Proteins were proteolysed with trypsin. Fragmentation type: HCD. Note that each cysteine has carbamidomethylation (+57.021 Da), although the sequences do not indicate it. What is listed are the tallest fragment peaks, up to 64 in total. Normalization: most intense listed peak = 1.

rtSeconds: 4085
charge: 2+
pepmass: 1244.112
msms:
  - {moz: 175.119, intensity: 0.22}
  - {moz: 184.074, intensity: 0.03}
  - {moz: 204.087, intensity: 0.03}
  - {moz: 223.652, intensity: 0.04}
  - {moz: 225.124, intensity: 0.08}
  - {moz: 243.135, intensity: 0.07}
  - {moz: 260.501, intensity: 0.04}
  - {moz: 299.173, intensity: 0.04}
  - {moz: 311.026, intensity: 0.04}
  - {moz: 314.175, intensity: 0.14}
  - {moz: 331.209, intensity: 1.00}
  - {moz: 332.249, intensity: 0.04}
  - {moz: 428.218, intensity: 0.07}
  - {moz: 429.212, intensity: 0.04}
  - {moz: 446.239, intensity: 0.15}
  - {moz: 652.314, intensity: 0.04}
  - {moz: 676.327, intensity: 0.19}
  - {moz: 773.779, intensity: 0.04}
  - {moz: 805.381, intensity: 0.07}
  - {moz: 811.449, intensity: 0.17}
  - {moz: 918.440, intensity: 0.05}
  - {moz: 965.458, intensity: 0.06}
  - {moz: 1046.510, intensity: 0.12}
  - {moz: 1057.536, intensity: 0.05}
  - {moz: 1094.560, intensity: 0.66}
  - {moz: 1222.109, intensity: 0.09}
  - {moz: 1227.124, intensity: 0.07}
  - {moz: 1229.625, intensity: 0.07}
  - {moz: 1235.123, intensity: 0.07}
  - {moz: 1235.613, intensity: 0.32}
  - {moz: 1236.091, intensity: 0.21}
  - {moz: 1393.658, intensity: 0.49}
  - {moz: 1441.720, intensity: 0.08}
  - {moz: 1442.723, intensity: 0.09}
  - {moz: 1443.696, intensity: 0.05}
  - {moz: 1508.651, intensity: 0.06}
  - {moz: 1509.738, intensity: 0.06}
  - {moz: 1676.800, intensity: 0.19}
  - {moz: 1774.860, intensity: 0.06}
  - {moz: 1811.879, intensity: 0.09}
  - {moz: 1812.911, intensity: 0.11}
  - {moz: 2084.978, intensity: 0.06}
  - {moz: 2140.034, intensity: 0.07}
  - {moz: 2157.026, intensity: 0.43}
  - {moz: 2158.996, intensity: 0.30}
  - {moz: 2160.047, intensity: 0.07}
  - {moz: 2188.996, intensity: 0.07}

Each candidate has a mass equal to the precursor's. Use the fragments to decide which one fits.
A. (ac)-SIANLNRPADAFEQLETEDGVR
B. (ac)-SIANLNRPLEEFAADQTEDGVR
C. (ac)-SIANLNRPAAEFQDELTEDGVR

Candidate A. For the b and y ions, the match counts are 17 for A, 11 for B and 12 for C.

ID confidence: 0.99
Peak annotations:
m/z 331.209: y(3)
m/z 1094.560: b(10)
m/z 1393.658: y(12)
m/z 2157.026: b(19)
m/z 1235.613: p-NH3^2
m/z 175.119: y(1)
m/z 1676.800: y(15)
m/z 676.327: y(6)
m/z 811.449: b(7)
m/z 446.239: y(4)
m/z 314.175: b(3)
m/z 1046.510: y(9)
m/z 1442.723: b(13)+i
m/z 1811.879: b(16)
m/z 1441.720: b(13)
m/z 225.124: b(2)-H2O
m/z 1235.123: p-H2O^2
m/z 805.381: y(7)
m/z 243.135: b(2)
m/z 428.218: b(4)
m/z 2140.034: b(19)-NH3
m/z 965.458: y(17)-NH3^2
m/z 918.440: y(8)
m/z 429.212: y(4)-NH3
m/z 299.173: internal IAN